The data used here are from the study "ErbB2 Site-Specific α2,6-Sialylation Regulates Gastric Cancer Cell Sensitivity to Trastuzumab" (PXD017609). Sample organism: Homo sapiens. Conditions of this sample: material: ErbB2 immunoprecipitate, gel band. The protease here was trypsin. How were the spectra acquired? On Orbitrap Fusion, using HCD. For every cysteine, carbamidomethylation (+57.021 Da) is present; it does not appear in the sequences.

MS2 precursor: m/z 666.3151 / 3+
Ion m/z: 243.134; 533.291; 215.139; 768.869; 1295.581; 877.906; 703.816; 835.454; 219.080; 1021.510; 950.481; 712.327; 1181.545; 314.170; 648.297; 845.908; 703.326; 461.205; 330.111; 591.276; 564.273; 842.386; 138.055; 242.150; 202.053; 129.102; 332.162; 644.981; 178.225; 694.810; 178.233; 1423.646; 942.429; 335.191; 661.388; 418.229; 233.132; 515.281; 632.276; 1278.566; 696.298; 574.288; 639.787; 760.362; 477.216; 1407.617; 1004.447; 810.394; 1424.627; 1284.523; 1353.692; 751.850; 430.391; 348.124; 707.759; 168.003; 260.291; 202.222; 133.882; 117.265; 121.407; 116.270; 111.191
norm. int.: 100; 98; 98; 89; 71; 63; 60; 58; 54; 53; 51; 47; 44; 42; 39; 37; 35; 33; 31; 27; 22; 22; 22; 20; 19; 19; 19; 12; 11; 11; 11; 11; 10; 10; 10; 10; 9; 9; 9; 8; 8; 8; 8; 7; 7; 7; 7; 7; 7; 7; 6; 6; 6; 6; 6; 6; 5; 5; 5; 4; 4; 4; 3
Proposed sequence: LEAM[Oxidation]IQNCADSSKPTSTK 99%
Matched intensity: 86% | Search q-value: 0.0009 | Organism: Homo sapiens | Order not shown by the fragments: P14-T15, S16-K18
Ion assignments: b2+ at 243.134; y5+ at 533.291; a2+ at 215.139; y14++ at 768.869; y12+ at 1295.581; y16++ at 877.906; y13-NH3++ at 703.816; y8+ at 835.454; int(AM[Oxidation]) at 219.080; y10+ at 1021.510; y9+ at 950.481; y13++ at 712.327; y11+ at 1181.545; b3+ at 314.170; y12++ at 648.297; y16-CH4SO++ at 845.908; y13-H2O++ at 703.326; b4+ at 461.205; int(EAM[Oxidation]-H2O) at 330.111; y11++ at 591.276; y15++ at 842.386; int(IQ) at 242.150; y1-H2O+ at 129.102; int(AM[Oxidation]I) at 332.162; precursor-CH4SO+++ at 644.981; y13+ at 1423.646; y17++ at 942.429; y3+ at 335.191; y6+ at 661.388; y8++ at 418.229; y5-H2O+ at 515.281; y12-NH3+ at 1278.566; b5+ at 574.288; y12-NH3++ at 639.787; y14-NH3++ at 760.362; int(EAM[Oxidation]) at 348.124